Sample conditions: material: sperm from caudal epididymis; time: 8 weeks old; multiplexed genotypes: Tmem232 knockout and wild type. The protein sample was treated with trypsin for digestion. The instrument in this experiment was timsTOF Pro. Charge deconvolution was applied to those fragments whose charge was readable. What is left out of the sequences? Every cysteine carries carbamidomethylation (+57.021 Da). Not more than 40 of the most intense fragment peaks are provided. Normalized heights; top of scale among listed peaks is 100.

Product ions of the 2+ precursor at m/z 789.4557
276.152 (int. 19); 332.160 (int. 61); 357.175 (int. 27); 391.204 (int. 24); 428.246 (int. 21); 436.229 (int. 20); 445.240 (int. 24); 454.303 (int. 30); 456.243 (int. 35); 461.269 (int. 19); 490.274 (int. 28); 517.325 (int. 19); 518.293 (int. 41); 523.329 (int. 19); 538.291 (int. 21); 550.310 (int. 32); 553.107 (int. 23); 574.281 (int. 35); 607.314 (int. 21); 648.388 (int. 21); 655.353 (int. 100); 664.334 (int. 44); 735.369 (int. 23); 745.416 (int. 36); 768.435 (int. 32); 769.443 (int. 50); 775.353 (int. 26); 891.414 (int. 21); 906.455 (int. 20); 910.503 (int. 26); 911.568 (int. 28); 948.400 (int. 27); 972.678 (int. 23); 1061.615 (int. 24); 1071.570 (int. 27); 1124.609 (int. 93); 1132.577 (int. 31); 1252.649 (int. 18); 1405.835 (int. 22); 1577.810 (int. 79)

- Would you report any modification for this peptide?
  No modifications to list.

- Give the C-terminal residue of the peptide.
  Phenylalanine, F.

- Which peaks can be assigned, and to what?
  655.353 is y6 | 1124.609 is y11 | 518.293 is y5 | 456.243 is internal-VLQD | 768.435 is y7 | 550.310 is b11-H2O²⁺ | 454.303 is b4 | 357.175 is internal-LQD | 910.503 is y9 | 391.204 is internal-HGPV | 648.388 is b13-H2O²⁺ | 461.269 is y4 | 1252.649 is y12

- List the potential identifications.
  LVLQDVAALHGPVVF
Reliability: 99%